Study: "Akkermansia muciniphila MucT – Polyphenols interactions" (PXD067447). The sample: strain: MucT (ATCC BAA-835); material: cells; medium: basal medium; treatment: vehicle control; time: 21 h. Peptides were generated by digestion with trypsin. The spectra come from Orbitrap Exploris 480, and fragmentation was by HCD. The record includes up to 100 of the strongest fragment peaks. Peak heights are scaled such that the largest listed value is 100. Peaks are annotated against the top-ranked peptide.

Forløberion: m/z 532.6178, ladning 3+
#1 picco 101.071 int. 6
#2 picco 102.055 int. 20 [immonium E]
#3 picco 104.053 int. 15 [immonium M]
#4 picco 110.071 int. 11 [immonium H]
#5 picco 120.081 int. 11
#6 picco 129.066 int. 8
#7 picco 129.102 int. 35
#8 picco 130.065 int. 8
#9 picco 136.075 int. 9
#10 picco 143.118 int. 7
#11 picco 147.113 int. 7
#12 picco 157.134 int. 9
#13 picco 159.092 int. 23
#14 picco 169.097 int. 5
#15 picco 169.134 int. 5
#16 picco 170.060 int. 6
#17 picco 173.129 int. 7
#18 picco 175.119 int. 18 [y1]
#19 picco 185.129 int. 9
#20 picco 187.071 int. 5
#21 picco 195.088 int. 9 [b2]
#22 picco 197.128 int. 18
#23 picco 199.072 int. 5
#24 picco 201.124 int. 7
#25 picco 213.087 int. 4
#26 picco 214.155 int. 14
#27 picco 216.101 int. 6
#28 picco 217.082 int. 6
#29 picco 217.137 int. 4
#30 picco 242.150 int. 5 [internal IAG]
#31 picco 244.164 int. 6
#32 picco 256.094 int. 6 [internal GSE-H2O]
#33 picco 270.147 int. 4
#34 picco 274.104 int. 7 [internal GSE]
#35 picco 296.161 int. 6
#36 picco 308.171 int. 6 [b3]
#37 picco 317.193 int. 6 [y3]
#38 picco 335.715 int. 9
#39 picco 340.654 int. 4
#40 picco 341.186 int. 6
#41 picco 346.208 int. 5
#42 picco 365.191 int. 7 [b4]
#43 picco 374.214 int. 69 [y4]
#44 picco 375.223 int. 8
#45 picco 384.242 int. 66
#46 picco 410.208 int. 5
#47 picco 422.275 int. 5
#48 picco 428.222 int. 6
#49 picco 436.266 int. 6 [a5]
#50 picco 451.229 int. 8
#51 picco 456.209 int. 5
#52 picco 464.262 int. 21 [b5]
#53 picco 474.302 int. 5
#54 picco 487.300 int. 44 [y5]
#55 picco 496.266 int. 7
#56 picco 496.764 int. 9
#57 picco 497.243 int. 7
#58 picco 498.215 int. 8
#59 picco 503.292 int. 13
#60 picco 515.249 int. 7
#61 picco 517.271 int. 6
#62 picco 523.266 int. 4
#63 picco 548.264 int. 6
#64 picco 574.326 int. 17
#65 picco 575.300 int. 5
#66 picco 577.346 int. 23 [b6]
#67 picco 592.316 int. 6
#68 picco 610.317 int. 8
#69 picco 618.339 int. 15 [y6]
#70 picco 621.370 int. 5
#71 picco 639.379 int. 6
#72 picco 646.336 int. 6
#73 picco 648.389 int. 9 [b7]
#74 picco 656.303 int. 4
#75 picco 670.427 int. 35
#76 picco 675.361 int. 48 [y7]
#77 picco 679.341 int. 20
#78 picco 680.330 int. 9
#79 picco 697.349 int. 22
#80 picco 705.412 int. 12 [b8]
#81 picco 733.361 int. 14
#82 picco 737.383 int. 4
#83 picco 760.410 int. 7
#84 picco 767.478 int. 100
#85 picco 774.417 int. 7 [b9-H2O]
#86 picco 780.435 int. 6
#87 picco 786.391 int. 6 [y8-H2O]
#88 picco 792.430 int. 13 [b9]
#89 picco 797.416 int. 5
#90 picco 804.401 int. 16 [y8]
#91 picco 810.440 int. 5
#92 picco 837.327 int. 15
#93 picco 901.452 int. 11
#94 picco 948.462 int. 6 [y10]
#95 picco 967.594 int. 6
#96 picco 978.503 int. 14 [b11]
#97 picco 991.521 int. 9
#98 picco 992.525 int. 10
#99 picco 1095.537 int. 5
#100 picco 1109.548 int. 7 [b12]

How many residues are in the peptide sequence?
Residues: 17.

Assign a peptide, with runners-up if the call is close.
GHIGVIAGSEGMLGAAR
Match confidence: very strong

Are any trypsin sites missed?
No site was missed.

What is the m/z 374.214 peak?
m/z: 374.214 | Ion: y4 | Description: the last 4 residues (GAAR), charge 1+